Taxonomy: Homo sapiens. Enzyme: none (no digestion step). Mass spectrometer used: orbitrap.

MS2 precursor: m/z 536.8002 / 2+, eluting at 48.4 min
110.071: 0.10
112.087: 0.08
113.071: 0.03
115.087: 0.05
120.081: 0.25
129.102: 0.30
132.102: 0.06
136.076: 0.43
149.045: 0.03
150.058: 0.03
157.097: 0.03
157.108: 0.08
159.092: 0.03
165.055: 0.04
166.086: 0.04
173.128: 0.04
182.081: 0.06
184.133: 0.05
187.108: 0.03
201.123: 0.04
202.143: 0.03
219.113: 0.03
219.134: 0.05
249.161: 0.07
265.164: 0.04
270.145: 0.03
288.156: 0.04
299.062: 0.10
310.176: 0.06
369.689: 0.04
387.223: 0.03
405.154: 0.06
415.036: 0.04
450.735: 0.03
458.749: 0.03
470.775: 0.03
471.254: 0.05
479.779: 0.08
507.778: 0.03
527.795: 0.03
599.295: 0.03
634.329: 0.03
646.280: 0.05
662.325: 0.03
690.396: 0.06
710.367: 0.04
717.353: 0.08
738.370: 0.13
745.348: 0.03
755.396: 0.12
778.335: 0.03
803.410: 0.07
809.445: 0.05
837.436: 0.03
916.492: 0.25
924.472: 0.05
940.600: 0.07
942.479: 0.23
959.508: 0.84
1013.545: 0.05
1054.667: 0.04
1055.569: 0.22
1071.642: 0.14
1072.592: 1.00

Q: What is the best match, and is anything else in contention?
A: RPELCRVSL - 99%

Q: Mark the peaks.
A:
- 112.087: immonium R-17
- 132.102: y1
- 201.123: y2-18
- 219.134: y2
- 369.689: b6-17^2+
- 458.749: y8^2+
- 471.254: b8^2+
- 527.795: precursor-18^2+
- 599.295: b5
- 690.396: y6
- 738.370: b6-17
- 755.396: b6
- 837.436: b7-17
- 916.492: y8
- 924.472: b8-17
- 1072.592: precursor

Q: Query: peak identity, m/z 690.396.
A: What appears at m/z 690.396 is y6, namely the last 6 residues (LCRVSL), charge 1+.